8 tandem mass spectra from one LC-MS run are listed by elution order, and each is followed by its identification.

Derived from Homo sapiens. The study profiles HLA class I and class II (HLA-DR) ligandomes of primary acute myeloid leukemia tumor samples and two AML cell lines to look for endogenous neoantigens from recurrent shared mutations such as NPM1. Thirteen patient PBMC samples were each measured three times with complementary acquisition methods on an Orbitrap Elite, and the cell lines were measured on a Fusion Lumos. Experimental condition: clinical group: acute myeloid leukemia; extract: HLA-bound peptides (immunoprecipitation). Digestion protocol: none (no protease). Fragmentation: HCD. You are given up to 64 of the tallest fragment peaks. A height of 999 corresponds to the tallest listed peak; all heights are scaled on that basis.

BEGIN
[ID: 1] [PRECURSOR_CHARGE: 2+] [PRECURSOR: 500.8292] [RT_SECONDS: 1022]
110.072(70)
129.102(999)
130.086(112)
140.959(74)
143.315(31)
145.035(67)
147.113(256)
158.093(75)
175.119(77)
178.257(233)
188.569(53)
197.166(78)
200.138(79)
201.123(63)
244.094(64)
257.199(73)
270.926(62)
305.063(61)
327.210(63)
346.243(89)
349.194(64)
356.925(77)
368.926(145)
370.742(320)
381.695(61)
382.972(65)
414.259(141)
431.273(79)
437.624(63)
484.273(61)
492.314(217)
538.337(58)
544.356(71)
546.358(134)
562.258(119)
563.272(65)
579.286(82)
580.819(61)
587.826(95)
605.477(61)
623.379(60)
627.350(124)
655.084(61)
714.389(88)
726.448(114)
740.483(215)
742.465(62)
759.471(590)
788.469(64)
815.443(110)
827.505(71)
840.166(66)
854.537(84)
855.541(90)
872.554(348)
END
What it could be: {"KINVTVAKK": 0.99}
Precursor error: -0.2 ppm
Source protein: RNA-binding protein 28 (RBM28, Q9NW13)
Organism: Homo sapiens
Fragment annotation:
y1: 147.113
y3: 346.243
y5: 546.358
y7: 759.471
y8: 872.554
b7: 726.448
b8: 854.537
y1-H2O: 129.102
y1-NH3: 130.086
b5-H2O: 538.337
p-NH3²⁺: 492.314
b8+i: 855.541

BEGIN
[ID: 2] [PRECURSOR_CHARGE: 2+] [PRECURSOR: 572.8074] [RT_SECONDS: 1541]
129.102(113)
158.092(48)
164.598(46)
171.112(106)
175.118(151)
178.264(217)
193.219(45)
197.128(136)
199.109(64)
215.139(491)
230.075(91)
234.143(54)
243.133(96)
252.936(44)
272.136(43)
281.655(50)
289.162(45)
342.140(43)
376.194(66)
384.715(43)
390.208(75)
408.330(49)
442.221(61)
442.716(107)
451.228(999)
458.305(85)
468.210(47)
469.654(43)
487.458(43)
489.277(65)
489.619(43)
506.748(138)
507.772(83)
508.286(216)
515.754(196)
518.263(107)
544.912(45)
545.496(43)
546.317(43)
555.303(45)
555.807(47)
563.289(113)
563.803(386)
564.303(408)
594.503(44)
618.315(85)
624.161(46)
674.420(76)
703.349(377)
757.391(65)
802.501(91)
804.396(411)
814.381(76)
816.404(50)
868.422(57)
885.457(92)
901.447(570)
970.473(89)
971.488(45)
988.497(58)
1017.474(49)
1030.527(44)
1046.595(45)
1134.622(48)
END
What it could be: {"ELQREISNR": 0.99}
Precursor error: +0.5 ppm
Source protein: Phosphatidylinositol-3,5-bisphosphate 3-phosphatase MTMR2 (MTMR2, Q13614)
Organism: Homo sapiens
Fragment annotation:
y1: 175.118
y2: 289.162
y3: 376.194
y4: 489.277
y5: 618.315
y8²⁺: 508.286
b2: 243.133
y1-NH3: 158.092
y2-NH3: 272.136
y6-NH3: 757.391
y7-NH3: 885.457
a2: 215.139
p-H2O²⁺: 563.803
p-H2O²⁺+i: 564.303

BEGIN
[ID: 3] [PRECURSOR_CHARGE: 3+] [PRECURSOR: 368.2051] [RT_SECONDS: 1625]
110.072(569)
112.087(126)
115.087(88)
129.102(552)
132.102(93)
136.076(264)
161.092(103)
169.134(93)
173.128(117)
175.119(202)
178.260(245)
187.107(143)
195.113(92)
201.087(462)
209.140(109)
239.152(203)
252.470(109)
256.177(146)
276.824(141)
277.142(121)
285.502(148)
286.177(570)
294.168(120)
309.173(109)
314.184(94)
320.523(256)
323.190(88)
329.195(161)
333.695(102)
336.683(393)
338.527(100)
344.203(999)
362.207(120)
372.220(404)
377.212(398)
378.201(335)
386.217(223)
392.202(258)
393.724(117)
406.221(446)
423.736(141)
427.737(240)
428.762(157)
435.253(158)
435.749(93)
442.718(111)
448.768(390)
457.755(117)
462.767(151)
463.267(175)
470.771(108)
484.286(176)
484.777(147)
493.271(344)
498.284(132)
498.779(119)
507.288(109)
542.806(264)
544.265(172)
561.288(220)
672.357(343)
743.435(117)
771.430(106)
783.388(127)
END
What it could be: {"HRYSKVLEA": 0.95}
Precursor error: +0.3 ppm
Source protein: Membrane-bound transcription factor site-1 protease (MBTPS1, Q14703)
Organism: Homo sapiens
Fragment annotation:
b2: 294.168
b4: 544.265
b5: 672.357
b5²⁺: 336.683
b6: 771.430
b6²⁺: 386.217
b8²⁺: 507.288
y2-H2O: 201.087
b2-NH3: 277.142
b6-H2O²⁺: 377.212
b8-H2O²⁺: 498.284
a6: 743.435
p-H2O³⁺: 362.207
imm. H: 110.072
imm. R-NH3: 112.087
imm. Y: 136.076

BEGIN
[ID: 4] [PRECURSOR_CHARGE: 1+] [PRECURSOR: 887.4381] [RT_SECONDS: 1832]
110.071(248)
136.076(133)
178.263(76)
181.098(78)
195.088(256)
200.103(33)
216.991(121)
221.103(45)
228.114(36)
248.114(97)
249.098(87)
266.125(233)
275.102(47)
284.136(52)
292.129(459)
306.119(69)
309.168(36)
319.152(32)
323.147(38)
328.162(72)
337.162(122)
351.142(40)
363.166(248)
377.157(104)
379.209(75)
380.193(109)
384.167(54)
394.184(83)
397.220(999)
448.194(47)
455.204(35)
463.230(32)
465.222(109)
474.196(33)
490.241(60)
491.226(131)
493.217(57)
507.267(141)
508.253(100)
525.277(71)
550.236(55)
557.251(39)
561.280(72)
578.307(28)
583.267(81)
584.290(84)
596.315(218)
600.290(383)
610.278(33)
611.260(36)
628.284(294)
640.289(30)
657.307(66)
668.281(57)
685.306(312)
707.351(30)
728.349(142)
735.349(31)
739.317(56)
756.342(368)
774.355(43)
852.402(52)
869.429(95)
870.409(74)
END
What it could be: {"YQAQHGAL": 0.99}
Precursor error: +1.2 ppm
Source protein: D site-binding protein (DBP, Q10586)
Organism: Homo sapiens
Fragment annotation:
y4: 397.220
y5: 525.277
y6: 596.315
b2: 292.129
b3: 363.166
b4: 491.226
b5: 628.284
b6: 685.306
b7: 756.342
y4-H2O: 379.209
y5-NH3: 508.253
y7-NH3: 707.351
b4-NH3: 474.196
b5-H2O: 610.278
b5-NH3: 611.260
b6-NH3: 668.281
b7-NH3: 739.317
a4: 463.230
a5: 600.290
a6: 657.307
a7: 728.349
p-H2O: 869.429
p-NH3: 870.409
int HG: 195.088
int QA: 200.103
int QH: 266.125
int QHG: 323.147
int QAQ: 328.162
int AQH: 337.162
int AQHG: 394.184
int QAQH: 465.222
imm. H: 110.071
imm. Y: 136.076

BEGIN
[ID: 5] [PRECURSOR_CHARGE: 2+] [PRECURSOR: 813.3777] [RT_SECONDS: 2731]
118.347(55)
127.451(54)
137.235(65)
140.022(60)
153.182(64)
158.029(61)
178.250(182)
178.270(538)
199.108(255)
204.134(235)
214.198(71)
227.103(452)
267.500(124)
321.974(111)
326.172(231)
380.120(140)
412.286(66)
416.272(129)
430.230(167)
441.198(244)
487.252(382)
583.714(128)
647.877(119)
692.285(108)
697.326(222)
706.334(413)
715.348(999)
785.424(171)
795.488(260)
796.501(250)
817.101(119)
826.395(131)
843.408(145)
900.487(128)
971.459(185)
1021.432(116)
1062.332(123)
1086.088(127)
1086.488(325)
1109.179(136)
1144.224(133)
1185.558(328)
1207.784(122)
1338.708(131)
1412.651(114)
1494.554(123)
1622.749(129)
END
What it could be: {"VDPEVDQQPMGPEGK": 0.99}
Precursor error: +0.3 ppm
Source protein: POZ-, AT hook-, and zinc finger-containing protein 1 (PATZ1, Q9HBE1)
Organism: Homo sapiens
Fragment annotation:
y2: 204.134
y4: 430.230
y5: 487.252
y7: 715.348
y8: 843.408
y9: 971.459
y10: 1086.488
y11: 1185.558
y13²⁺: 706.334
b4: 441.198
y7-H2O: 697.326
int PE-CO: 199.108
int PE: 227.103
int PEV: 326.172

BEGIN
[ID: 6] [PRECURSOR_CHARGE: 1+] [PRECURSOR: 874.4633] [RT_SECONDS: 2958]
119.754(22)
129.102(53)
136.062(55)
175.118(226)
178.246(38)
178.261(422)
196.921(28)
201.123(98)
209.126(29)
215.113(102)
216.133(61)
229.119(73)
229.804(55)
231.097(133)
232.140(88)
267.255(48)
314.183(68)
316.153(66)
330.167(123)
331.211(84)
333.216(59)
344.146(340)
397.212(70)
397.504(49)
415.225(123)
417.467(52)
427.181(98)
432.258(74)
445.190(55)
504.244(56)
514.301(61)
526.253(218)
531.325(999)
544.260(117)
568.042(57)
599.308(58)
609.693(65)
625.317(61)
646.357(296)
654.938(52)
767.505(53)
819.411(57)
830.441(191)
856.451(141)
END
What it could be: {"VEDVTVGR": 0.99}
Precursor error: +0.5 ppm
Source protein: Zinc finger FYVE domain-containing protein 21 (ZFYVE21, Q9BQ24)
Organism: Homo sapiens
Fragment annotation:
y1: 175.118
y2: 232.140
y3: 331.211
y4: 432.258
y5: 531.325
y6: 646.357
b2: 229.119
b3: 344.146
b5: 544.260
y4-NH3: 415.225
y5-NH3: 514.301
b5-H2O: 526.253
b6-H2O: 625.317
a2: 201.123
a3: 316.153
p-H2O: 856.451

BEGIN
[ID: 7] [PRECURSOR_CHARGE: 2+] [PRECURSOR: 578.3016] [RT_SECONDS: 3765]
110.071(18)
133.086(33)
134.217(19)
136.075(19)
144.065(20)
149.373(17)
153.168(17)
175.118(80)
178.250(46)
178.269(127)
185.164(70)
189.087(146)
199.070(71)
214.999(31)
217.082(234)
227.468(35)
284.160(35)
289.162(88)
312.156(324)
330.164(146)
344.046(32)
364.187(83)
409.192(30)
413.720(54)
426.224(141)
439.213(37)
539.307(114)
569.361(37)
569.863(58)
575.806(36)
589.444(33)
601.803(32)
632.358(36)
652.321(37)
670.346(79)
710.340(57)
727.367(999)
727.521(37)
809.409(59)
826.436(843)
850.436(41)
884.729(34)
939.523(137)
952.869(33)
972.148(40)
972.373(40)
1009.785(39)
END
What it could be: {"DTIVGMLHNR": 0.99}
Precursor error: +1.7 ppm
Source protein: DNA replication factor Cdt1 (CDT1, Q9H211)
Organism: Homo sapiens
Fragment annotation:
y1: 175.118
y2: 289.162
y3: 426.224
y4: 539.307
y5: 670.346
y6: 727.367
y6²⁺: 364.187
y7: 826.436
y7²⁺: 413.720
y8: 939.523
b2: 217.082
b3: 330.164
y3-NH3: 409.192
y6-NH3: 710.340
y7-NH3: 809.409
b2-H2O: 199.070
b3-H2O: 312.156
a2: 189.087
int GMLH: 439.213
imm. H: 110.071

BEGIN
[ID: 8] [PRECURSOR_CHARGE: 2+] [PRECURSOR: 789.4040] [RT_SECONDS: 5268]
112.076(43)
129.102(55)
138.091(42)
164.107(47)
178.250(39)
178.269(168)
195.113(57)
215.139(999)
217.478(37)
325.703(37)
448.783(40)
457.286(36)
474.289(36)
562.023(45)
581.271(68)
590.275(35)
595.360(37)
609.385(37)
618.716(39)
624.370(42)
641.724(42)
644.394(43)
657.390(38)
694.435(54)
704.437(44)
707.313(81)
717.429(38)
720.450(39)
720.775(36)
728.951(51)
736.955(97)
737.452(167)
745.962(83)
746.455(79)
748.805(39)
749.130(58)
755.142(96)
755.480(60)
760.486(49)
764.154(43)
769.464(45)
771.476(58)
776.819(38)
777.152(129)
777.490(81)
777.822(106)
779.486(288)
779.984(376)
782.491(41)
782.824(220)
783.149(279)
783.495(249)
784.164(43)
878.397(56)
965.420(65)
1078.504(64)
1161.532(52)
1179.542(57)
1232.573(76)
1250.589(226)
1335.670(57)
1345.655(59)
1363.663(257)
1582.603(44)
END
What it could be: {"KMNDAFGGGSLTALPV": 0.90}
Precursor error: +1.0 ppm
Source protein: ATP synthase F(1) complex subunit alpha, mitochondrial (ATP5F1A, P25705)
Organism: Homo sapiens
Fragment annotation:
y2: 215.139
b6: 707.313
b9: 878.397
b10: 965.420
b11: 1078.504
b12: 1179.542
b12²⁺: 590.275
b13: 1250.589
b14: 1363.663
b12-H2O: 1161.532
b12-H2O²⁺: 581.271
b13-H2O: 1232.573
b14-H2O: 1345.655
a14: 1335.670